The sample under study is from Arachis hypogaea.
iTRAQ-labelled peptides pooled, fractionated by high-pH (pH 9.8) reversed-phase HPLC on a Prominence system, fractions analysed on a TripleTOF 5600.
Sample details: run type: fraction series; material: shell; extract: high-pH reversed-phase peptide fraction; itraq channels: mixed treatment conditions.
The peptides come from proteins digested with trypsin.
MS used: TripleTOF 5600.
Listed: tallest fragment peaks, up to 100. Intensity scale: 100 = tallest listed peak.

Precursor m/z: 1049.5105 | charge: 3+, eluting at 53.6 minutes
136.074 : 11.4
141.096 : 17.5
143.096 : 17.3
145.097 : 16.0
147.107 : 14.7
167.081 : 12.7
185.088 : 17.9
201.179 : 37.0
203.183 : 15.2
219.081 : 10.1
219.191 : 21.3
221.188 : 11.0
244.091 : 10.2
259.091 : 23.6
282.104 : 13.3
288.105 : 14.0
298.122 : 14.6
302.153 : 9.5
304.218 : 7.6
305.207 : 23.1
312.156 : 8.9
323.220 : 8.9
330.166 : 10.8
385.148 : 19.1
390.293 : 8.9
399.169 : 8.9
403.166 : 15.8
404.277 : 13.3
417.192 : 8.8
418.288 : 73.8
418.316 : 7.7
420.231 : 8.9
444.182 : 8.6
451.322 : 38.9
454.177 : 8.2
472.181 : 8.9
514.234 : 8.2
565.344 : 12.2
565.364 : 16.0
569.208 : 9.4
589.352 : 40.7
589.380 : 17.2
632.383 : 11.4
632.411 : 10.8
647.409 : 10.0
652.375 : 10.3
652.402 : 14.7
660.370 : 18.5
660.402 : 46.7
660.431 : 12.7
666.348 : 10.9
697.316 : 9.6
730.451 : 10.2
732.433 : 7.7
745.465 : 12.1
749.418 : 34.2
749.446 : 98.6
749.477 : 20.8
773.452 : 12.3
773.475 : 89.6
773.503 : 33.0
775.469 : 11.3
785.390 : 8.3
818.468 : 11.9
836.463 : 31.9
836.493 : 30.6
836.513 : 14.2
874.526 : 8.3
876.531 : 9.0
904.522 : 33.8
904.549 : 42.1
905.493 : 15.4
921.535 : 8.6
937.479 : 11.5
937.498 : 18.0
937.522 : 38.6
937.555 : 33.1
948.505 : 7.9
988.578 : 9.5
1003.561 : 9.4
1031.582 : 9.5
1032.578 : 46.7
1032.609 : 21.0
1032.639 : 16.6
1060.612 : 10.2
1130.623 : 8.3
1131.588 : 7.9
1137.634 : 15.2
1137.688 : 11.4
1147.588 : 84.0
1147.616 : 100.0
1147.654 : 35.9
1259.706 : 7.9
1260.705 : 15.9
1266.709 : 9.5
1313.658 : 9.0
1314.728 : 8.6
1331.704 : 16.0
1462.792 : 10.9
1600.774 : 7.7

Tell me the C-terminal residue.
K, that is, lysine.

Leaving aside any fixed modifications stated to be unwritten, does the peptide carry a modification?
Yes (an iTRAQ 8-plex tag on the N-terminus and an iTRAQ 8-plex tag on K24).

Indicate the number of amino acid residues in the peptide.
Residues: 24.

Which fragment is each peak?
y1+ (451.322), y2+ (565.364), y3+ (652.402), y4+ (749.446), y5+ (836.493), y6+ (937.522), y8+ (1137.634), y9+ (1266.709), b3+ (589.352), b4+ (660.402), b5+ (773.475), b6+ (904.522), b7+ (1032.578), b8+ (1147.616), b10+ (1331.704), y4-NH3+ (732.433), y5-H2O+ (818.468), y7-H2O+ (1032.609), b10-H2O+ (1313.658), a4+ (632.411), a6+ (876.531), internal-LES-H2O (312.156), internal-LES (330.166), internal-PSMS (403.166)

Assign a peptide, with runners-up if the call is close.
[iTRAQ8plex]-LGNALMQDPSMSSMLESLTSPSNK[iTRAQ8plex] 99%

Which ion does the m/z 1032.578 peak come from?
Peak m/z 1032.578 -> b7+: the first 7 residues (LGNALMQ), charge 1+.